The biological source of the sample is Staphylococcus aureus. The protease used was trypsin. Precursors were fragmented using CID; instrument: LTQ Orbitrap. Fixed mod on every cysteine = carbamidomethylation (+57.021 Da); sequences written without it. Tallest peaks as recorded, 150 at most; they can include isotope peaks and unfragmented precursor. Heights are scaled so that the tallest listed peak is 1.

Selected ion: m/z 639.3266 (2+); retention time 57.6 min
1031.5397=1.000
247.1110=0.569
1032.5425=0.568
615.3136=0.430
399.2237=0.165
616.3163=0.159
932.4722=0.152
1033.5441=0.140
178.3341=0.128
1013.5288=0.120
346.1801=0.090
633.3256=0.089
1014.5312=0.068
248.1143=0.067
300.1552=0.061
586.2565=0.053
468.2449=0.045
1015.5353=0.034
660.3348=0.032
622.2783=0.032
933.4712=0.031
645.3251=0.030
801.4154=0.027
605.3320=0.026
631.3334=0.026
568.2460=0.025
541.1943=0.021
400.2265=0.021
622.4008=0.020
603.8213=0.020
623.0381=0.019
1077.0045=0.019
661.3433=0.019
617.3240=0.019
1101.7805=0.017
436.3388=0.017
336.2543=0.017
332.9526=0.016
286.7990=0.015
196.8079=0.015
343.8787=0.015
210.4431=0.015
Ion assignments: 247.1110 y2 +PM, 346.1801 y3 +V, 645.3251 y6 +DAL, 801.4154 y8 +GV, 633.3256 b6, 932.4722 b9 +DAL, 1031.5397 b10 +V, 615.3136 b6-H2O, 1013.5288 b10-H2O, 605.3320 a6, 300.1552 int(IEG), 399.2237 int(IEGV), 248.1143 y2 13C, 400.2265 int(IEGV) 13C, 616.3163 b6-H2O 13C, 617.3240 b6-H2O 13C2, 933.4712 b9 13C, 1014.5312 b10-H2O 13C, 1015.5353 b10-H2O 13C2, 1032.5425 b10 13C, 1033.5441 b10 13C2
Rank 1: FSIEGVDALVPM (75%)